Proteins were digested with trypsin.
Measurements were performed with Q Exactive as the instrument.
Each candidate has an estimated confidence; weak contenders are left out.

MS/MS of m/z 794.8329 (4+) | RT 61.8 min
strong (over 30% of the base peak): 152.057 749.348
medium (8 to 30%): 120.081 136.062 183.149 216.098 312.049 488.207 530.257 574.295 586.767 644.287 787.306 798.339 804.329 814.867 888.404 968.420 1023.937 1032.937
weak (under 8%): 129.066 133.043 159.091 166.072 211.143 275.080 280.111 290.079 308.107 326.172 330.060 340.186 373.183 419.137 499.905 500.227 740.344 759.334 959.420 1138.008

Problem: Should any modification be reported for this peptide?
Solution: Yes, report carbamidomethylation on C7, carbamidomethylation on C11 and phosphorylation on S24.

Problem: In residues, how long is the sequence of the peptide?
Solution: Its length is 26 residues.

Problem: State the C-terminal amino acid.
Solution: That is glutamate (E).

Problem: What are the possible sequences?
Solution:
#1 TNTNVNC(cam)PIEC(cam)FMPLDVQADRDDS(ph)RE, secure

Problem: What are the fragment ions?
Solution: {"120.081": "immonium F", "133.043": "immonium C(cam)", "183.149": "int(PI-CO)", "211.143": "int(PI)", "216.098": "b2", "275.080": "int(NC(cam))", "280.111": "int(C(cam)F-CO)", "290.079": "int(EC(cam))", "308.107": "int(C(cam)F)", "326.172": "int(PLD)", "340.186": "int(PIE)", "373.183": "y3-H3PO4", "488.207": "y4-H3PO4", "530.257": "b5", "586.767": "y10-H3PO4++", "749.348": "y13-H3PO4++", "759.334": "y6-H3PO4", "787.306": "b7-NH3", "798.339": "y13++", "804.329": "b7", "814.867": "y14-H3PO4++", "888.404": "y15-H3PO4++", "968.420": "y16-H3PO4++", "1032.937": "y17-H3PO4++", "1138.008": "y19-H3PO4++"}